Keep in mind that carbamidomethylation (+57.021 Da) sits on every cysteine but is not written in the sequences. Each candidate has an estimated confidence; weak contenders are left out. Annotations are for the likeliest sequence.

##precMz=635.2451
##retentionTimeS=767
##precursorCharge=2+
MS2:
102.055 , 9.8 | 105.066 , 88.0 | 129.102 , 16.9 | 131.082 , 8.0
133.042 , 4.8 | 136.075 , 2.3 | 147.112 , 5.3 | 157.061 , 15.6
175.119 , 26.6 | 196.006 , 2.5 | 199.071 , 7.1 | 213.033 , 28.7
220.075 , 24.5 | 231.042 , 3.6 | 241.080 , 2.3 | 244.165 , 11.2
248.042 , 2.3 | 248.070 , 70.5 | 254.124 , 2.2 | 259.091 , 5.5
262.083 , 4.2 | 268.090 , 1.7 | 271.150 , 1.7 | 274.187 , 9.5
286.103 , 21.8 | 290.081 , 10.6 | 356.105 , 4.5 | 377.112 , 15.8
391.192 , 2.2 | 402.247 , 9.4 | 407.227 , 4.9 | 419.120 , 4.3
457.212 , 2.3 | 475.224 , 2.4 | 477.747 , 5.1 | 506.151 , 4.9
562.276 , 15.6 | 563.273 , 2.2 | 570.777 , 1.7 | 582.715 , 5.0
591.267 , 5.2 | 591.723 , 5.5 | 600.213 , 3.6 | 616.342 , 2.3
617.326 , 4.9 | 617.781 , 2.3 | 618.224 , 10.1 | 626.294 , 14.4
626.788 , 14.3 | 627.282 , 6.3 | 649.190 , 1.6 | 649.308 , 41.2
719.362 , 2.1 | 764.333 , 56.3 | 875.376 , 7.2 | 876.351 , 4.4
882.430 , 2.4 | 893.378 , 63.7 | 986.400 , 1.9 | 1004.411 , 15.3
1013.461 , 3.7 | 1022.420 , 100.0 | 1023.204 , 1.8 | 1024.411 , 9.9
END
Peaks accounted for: 1022.420 = y8, 248.070 = b2, 893.378 = y7, 764.333 = y6, 649.308 = y5, 175.119 = y1, 220.075 = a2, 377.112 = b3, 562.276 = y4, 1004.411 = y8-H2O, 290.081 = int. CE, 102.055 = imm. E, 274.187 = y2, 402.247 = y3, 259.091 = int. EE, 506.151 = b4, 133.042 = imm. C(cam), 876.351 = y7-NH3, 419.120 = int. CEE, 262.083 = int. CE-CO, 241.080 = int. EE-H2O
Best match: SCEEDSCQVR
Match confidence: very high, 99%
Modifications: only the fixed ones | Formula: C46H76N16O22S2 | Precursor error: -0.4 ppm | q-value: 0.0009 | From protein: Mucin-5B (MUC5B, Q9HC84) | Location: 5652-5661 | Taxon: Homo sapiens | Residues the ladder does not order: S1-C2

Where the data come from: Digestion was done with trypsin.